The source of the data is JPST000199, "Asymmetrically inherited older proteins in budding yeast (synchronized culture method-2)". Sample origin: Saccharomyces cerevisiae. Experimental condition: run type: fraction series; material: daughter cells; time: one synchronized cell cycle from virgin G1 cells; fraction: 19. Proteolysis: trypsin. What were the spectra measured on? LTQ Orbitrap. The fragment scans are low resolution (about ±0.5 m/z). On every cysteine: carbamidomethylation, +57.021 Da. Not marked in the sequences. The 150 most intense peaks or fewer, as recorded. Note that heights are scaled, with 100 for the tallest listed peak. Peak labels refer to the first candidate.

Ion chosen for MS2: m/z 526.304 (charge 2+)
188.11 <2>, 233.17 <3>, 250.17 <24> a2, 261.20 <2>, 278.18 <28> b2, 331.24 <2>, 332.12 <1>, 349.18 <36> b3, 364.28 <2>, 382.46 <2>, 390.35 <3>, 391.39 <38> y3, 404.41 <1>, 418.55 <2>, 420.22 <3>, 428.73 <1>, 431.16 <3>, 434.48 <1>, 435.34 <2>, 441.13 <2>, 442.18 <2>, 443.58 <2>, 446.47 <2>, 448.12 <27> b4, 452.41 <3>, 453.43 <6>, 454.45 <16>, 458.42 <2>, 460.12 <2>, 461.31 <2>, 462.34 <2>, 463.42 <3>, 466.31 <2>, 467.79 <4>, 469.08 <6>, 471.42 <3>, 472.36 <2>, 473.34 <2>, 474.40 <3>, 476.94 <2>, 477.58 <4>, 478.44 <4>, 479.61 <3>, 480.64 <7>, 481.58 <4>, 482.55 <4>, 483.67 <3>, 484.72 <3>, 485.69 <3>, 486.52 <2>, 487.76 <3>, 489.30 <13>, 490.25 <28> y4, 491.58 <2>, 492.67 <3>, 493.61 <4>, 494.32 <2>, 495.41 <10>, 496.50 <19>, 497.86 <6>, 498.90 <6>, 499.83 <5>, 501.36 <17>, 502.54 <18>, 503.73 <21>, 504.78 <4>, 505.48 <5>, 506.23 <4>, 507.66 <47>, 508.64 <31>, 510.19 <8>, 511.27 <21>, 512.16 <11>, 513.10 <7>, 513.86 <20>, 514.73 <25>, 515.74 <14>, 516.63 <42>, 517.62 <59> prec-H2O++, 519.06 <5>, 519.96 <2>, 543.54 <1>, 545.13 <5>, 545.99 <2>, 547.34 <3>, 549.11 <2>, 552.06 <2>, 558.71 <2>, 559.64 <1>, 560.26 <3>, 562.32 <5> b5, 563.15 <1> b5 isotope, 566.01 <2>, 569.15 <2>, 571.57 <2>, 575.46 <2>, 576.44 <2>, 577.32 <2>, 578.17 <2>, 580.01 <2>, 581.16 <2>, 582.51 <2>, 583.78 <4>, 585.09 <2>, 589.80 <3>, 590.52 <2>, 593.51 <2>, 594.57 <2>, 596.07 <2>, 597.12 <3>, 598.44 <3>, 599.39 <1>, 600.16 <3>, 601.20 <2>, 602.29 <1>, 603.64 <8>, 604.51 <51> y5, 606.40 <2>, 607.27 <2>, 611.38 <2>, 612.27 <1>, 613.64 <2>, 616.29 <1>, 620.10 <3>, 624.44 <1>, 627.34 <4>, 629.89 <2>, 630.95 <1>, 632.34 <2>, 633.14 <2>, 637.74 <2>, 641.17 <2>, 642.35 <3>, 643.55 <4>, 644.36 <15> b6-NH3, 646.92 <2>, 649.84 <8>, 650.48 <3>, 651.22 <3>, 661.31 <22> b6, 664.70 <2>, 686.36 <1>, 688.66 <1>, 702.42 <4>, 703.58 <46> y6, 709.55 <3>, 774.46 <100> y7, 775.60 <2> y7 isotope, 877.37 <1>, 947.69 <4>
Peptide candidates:
- NYAVNVPLR[Label:13C(6)] (0.99)
Theoretical neutral mass: 1050.5918 Da | Intensity explained: 42% | Source protein: Histone deacetylase RPD3 (RPD3, P32561)